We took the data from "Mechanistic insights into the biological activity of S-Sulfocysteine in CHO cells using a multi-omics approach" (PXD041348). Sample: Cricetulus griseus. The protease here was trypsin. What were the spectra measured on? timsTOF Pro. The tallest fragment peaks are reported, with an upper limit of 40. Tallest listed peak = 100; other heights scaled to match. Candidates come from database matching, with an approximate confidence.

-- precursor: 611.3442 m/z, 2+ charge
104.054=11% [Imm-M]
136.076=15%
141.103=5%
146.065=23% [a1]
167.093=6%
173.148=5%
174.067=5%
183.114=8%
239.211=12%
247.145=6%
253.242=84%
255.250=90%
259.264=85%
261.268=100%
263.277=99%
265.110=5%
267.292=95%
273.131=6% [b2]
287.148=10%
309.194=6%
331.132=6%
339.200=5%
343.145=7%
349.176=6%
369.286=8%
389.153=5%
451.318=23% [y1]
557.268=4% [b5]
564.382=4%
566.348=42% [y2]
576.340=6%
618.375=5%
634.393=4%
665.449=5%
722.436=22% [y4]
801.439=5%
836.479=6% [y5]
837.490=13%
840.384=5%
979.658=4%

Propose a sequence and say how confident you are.
1. (+42.01)-MVLNGVDK(+304.21) | 99%

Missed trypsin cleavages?
Missed cleavages: none.